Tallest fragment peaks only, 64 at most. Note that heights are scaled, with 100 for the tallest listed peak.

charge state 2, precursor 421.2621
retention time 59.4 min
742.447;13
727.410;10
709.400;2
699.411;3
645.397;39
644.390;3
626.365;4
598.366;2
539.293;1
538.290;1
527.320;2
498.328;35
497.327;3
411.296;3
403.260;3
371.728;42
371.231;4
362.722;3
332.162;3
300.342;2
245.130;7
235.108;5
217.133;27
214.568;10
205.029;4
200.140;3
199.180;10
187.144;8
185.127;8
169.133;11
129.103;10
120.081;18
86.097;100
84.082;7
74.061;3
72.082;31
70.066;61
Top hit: VPFSLLR(+10) (prob. 0.99)
Elemental formula: C34[13C]6H66N6[15N]4O9 | Monoisotopic mass: 840.5097 Da | Mass error: -0.1 ppm | Share of listed intensity explained: 81% | Bonds covered: 5 of 6 | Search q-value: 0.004 | Taxon: Mus musculus | Precursor neutral mass: 840.510 Da | Stretches of unproven order: none
Labelled peaks:
ion	m/z
imm. P	70.066
imm. V	72.082
imm. L/I	86.097
imm. F	120.081
a2+	169.133
y1+	185.127
internal-PF-CO	217.133
internal-FS	235.108
internal-PF	245.130
internal-PFS	332.162
y6-H2O++	362.722
y6++	371.728
y3+	411.296
y4+	498.328
y5+	645.397
y6+	742.447

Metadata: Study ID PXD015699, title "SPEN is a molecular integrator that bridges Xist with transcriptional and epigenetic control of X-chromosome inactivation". The sample is from Mus musculus. Enzyme used for proteolysis: trypsin. MS/MS on Q Exactive HF-X, fragmentation by HCD.